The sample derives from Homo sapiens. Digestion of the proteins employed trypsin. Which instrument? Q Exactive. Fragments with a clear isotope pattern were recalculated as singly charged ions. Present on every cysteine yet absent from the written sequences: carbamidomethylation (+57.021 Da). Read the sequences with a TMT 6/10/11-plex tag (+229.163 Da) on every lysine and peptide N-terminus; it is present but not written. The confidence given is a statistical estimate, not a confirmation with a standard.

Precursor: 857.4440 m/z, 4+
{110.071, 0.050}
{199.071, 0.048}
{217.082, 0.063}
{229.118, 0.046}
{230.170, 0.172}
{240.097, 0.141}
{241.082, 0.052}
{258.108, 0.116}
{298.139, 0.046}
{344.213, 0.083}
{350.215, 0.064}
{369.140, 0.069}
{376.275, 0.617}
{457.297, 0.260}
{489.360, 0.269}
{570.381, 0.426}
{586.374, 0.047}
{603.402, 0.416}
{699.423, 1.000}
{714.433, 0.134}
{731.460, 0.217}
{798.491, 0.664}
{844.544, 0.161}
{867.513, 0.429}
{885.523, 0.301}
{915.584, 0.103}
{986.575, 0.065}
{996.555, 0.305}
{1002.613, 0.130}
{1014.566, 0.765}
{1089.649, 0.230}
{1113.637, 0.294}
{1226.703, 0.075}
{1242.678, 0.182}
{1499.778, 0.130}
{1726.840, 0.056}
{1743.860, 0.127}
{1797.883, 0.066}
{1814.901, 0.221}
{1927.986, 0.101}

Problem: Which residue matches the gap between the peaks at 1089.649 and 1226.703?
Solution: That is a gap of 137.054, so it matches histidine (H) (residue mass 137.059).

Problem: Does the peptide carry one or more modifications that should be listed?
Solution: Modifications to report: none.

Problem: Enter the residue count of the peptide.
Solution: 26 amino acid residues.

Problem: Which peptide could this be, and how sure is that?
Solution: NLLEVSEVEQELACQNDHSSALQNIK
How sure: secure

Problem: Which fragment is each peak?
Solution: 699.423 b4, 1014.566 b7, 798.491 b5, 376.275 y1, 867.513 b6-H2O, 570.381 b3, 603.402 y3, 996.555 b7-H2O, 885.523 b6, 1113.637 b8, 489.360 y2, 457.297 b2, 1089.649 y8, 1814.901 y14, 731.460 y4, 1242.678 b9, 230.170 cleaved tag, 844.544 y5, 240.097 int. EQ-H2O, 714.433 y4-NH3, 1002.613 y7, 1499.778 b11, 1743.860 y13, 258.108 int. EQ, 915.584 y6, 1927.986 y15, 344.213 b1, 1226.703 y9, 1797.883 y14-NH3, 986.575 a7, 217.082 int. SE, 1726.840 y13-NH3, 110.071 Imm-H, 199.071 int. SE-H2O, 586.374 y3-NH3, 229.118 int. EV